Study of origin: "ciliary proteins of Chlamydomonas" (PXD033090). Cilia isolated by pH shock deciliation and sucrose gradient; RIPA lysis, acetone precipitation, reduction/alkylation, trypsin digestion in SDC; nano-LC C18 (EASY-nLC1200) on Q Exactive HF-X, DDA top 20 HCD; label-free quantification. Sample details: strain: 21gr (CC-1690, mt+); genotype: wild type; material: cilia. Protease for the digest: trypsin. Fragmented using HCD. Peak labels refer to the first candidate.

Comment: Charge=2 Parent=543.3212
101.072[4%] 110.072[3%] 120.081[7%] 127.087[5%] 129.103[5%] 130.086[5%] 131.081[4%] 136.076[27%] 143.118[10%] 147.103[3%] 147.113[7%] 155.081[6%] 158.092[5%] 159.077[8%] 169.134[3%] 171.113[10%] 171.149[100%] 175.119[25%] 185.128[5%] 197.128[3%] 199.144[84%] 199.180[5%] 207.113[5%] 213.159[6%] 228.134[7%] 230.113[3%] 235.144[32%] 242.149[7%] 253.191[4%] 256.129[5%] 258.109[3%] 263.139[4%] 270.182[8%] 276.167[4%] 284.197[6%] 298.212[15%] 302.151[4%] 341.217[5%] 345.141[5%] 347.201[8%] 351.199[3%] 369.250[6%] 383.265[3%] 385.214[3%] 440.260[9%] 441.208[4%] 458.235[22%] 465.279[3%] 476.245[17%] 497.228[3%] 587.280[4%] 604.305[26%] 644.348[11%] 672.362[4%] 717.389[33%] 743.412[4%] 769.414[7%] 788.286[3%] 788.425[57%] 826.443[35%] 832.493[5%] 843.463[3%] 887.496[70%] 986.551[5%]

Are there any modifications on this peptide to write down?
No reportable modification.

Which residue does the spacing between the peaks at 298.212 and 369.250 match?
Here the gap is 71.038, a match for alanine (A) with its residue mass of 71.037.

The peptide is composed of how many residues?
10 residues long.

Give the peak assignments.
y1 +R = 175.12, y2 +T = 276.17, y3 +A = 347.20, y4 +E = 476.25, y5 +Q = 604.31, y6 +L = 717.39, y7 +A = 788.43, y8 +V = 887.50, b2 +VV = 199.14, b3 +V = 298.21, b4 +A = 369.25, y1-NH3 = 158.09, y4-H2O = 458.24, y5-NH3 = 587.28, a2 = 171.15, int. VA-CO = 143.12, int. VA = 171.11, int. AL = 185.13, int. QE-CO = 230.11, int. LQ = 242.15, int. QE = 258.11, int. VVA = 270.18, int. VAL = 284.20, int. VVAL = 383.27, imm. Q = 101.07

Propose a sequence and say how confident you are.
VVVALQEATR
Reliability: very strong, 99%

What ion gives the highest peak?
The peak at m/z 171.149 belongs to a2, i.e. the first 2 residues (VV), charge 1+, minus CO.

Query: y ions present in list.
y1, y2, y3, y4, y5, y6, y7 and y8.